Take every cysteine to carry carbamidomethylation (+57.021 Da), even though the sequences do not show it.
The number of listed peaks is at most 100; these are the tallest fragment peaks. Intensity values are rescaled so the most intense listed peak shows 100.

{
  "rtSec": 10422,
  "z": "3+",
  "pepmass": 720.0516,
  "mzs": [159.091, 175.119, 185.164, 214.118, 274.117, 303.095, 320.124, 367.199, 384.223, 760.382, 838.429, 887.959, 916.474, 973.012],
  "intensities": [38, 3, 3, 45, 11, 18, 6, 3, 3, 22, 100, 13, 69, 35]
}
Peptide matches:
1. VNLGVGVYCNEEGRIPLLR (confidence 90%)
Mods: only the fixed ones
Chemical formula: C94H156N28O28S
Theoretical neutral mass: 2157.1365 Da
Mass error: -1.6 ppm
Intensity explained: 79%
Backbone bonds with an ion: 6 of 18
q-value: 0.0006
Species: Pseudomonas putida
Explained peaks: y1 = 175.119, b2 = 214.118, b4-17 = 367.199, b4 = 384.223, y12^2+ = 760.382, y14^2+ = 838.429, y15^2+ = 887.959, y16^2+ = 916.474, y17^2+ = 973.012

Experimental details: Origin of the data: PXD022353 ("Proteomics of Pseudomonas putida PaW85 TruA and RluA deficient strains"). Taxon: Pseudomonas putida KT2440. Conditions of this sample: strain: PaW85 (KT2440 isogenic); material: whole cells; genotype: rluA deletion; medium: M9 glucose + casamino acids; time: mid-log phase. Cleaved with trypsin. The instrument was LTQ Orbitrap XL.